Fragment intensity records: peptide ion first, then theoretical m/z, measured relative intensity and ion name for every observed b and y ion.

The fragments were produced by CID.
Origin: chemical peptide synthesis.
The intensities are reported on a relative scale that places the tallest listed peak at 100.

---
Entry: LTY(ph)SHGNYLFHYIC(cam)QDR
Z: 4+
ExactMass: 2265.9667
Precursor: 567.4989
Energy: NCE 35
mz: [175.1190, 215.1390, 290.1459, 341.6335, 346.1632, 370.1442, 418.2045, 427.1656, 427.6949, 458.1687, 472.2239, 496.2244, 508.6973, 510.2383, 526.2255, 529.2454, 545.2007, 574.9317, 578.2351, 603.9424, 617.2638, 626.3006, 638.7736, 659.9500, 682.2596, 684.9523, 691.3192, 698.2923, 707.3030, 707.8323, 718.6348, 764.8537, 788.8347, 793.3644, 845.3767, 854.3825, 861.8939, 905.4099, 991.4414, 1276.5398]
relInt: [3, 5, 2, 4, 2, 3, 3, 3, 6, 2, 15, 10, 4, 7, 14, 5, 7, 4, 16, 6, 2, 5, 4, 3, 5, 100, 17, 11, 22, 11, 74, 5, 4, 19, 2, 12, 2, 3, 3, 1]
annotation: ["y1", "b2", "y2", "b5^2", "y5^2", "b6^2", "y3", "b7^2", "y6^2", "b3", "y10^3", "y7^2", "b8^2", "y11^3", "b12^3", "y12^3", "b4", "y13^3", "y4", "y14^3", "b14^3", "y9^2", "b10^2", "b15^3", "b5", "y15^3", "y5", "b16^3", "b11^2", "y10^2", "y16^3", "y11^2", "b12^2", "y12^2", "b13^2", "y6", "y13^2", "y14^2", "y7", "b10"]

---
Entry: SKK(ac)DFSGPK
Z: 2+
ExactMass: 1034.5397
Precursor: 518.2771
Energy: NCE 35
mz: [216.1343, 244.1656, 301.1870, 368.1872, 386.2398, 388.2191, 410.7136, 445.2243, 474.7611, 501.2668, 535.2875, 648.3351, 650.3144, 735.3672, 792.3887, 820.4199, 889.4414]
relInt: [15, 3, 6, 9, 14, 6, 4, 1, 18, 16, 21, 3, 42, 3, 6, 100, 2]
annotation: ["b2", "y2", "y3", "b6^2", "b3", "y4", "y7^2", "b8^2", "y8^2", "b4", "y5", "b5", "y6", "b6", "b7", "y7", "b8"]

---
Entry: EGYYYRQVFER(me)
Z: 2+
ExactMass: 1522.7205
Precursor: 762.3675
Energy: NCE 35
mz: [318.1772, 350.1347, 416.6848, 424.7405, 465.2456, 506.2722, 564.3140, 587.8038, 669.3355, 676.2613, 692.3726, 697.8462, 832.3624, 960.4210, 1011.5370, 1059.4894, 1174.6003, 1206.5579, 1335.6005]
relInt: [2, 4, 3, 3, 8, 3, 6, 4, 5, 4, 9, 100, 5, 4, 1, 7, 1, 10, 32]
annotation: ["y2", "b3", "b6^2", "y6^2", "y3", "y7^2", "y4", "y8^2", "y9^2", "b5", "y5", "y10^2", "b6", "b7", "y7", "b8", "y8", "b9", "b10"]

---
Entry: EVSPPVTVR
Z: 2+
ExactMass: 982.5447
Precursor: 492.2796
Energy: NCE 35
mz: [175.1190, 229.1183, 274.1874, 286.1818, 316.1503, 334.7081, 375.2350, 378.2242, 474.3035, 571.3562, 668.4090, 755.4410, 809.4404]
relInt: [15, 7, 9, 2, 4, 100, 63, 37, 16, 17, 17, 27, 1]
annotation: ["y1", "b2", "y2", "y5^2", "b3", "y6^2", "y3", "y7^2", "y4", "y5", "y6", "y7", "b8"]

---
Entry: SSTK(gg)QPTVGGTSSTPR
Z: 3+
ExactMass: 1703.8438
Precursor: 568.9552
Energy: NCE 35
mz: [175.1190, 259.6321, 272.1717, 276.1190, 324.6692, 353.1799, 372.1878, 373.2194, 381.6907, 422.7116, 431.2249, 460.2514, 472.2458, 481.7487, 500.7565, 518.2569, 529.2673, 530.2751, 547.2834, 579.7911, 594.3044, 623.3071, 646.3155, 648.3311, 666.8231, 705.3526, 715.3734, 717.3470, 743.3682, 762.3741, 765.8972, 844.4159, 861.4424, 943.4843, 962.4902, 1000.5058, 1057.5272, 1059.5430]
relInt: [3, 2, 22, 3, 2, 3, 14, 37, 7, 26, 16, 58, 42, 3, 30, 25, 13, 100, 83, 12, 26, 26, 70, 15, 23, 29, 17, 19, 3, 89, 13, 15, 15, 8, 1, 4, 2, 1]
annotation: ["y1", "b4^2", "y2", "b3", "y6^2", "y7^2", "b6^2", "y3", "y8^2", "b7^2", "y9^2", "y4", "b8^2", "y10^2", "b9^2", "b4", "b10^2", "y11^2", "y5", "b11^2", "y12^2", "b12^2", "b5", "y6", "b13^2", "y7", "y13^2", "b14^2", "b6", "y8", "y14^2", "b7", "y9", "b8", "y10", "b9", "b10", "y11"]

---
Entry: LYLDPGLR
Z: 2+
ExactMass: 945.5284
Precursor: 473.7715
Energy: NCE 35
mz: [277.1547, 345.2245, 390.2387, 417.2294, 442.2773, 505.2657, 557.3042, 670.3882, 833.4516]
relInt: [43, 2, 10, 2, 44, 24, 26, 100, 4]
annotation: ["b2", "y3", "b3", "y7^2", "y4", "b4", "y5", "y6", "y7"]

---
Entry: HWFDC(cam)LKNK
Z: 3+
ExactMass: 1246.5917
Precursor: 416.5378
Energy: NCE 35
mz: [147.1128, 195.1290, 236.1106, 251.6710, 261.1557, 293.6241, 324.1455, 331.6863, 373.6394, 389.2507, 430.1814, 462.7340, 471.2139, 494.2289, 502.3347, 551.2504, 555.7737, 586.2408, 662.3654, 746.2715, 777.3923, 859.3556, 924.4608, 987.4506]
relInt: [13, 4, 4, 6, 23, 8, 53, 100, 19, 60, 4, 81, 17, 8, 28, 32, 87, 58, 17, 17, 13, 15, 4, 6]
annotation: ["y1", "y3^2", "b3^2", "y4^2", "y2", "b4^2", "b2", "y5^2", "b5^2", "y3", "b6^2", "y7^2", "b3", "b7^2", "y4", "b8^2", "y8^2", "b4", "y5", "b5", "y6", "b6", "y7", "b7"]